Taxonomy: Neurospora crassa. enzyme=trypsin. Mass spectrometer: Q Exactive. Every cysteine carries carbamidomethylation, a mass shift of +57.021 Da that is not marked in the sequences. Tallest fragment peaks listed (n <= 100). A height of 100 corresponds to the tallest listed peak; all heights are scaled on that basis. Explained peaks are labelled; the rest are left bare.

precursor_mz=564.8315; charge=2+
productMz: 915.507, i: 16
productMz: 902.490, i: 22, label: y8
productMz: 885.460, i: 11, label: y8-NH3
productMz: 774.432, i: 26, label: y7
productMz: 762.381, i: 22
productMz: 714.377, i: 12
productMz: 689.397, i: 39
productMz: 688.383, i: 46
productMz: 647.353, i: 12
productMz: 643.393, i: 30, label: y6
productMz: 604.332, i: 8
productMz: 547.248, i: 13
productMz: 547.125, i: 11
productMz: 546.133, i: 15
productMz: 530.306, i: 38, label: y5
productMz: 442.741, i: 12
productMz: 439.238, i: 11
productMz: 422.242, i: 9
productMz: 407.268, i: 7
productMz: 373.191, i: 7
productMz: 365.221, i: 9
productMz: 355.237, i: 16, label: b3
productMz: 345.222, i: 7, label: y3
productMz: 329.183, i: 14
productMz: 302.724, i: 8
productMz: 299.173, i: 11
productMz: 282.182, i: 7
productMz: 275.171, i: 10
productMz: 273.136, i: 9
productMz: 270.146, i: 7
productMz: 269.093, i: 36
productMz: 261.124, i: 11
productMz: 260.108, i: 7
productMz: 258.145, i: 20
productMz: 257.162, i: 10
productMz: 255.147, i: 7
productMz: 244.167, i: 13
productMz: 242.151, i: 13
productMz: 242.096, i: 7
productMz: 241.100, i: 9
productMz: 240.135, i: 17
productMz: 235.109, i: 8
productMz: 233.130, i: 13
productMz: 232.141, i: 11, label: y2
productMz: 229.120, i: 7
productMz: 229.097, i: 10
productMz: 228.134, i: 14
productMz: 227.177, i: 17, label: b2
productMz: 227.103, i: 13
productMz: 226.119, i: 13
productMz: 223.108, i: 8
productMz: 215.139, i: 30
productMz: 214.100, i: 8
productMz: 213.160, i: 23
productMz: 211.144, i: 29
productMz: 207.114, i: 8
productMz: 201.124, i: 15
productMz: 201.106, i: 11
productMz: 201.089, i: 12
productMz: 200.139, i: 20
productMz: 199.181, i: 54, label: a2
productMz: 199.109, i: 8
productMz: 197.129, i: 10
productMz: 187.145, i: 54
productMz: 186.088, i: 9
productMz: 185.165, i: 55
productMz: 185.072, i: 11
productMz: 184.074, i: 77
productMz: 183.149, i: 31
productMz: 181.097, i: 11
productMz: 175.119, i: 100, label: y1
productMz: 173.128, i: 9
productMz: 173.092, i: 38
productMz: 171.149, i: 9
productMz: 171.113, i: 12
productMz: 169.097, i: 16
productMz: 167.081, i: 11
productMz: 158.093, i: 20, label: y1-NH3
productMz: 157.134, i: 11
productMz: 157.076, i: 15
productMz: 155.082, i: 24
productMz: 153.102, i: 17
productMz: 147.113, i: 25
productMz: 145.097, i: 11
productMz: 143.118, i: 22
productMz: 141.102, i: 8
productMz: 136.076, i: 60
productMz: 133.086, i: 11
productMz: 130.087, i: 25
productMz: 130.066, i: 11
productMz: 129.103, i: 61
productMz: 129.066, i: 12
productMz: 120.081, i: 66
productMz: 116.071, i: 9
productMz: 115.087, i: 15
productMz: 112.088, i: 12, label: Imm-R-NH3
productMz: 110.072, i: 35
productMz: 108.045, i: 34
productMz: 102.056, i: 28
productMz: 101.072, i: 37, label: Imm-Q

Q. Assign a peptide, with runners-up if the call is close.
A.
1) LIQMLGQLGR (confidence 0.99)

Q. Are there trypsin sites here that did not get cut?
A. Zero missed sites.

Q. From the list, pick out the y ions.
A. y1, y2, y3, y5, y6, y7 and y8.

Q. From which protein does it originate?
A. SRP9 domain-containing protein (NCU07886, Q7SB07), residues 119 to 128.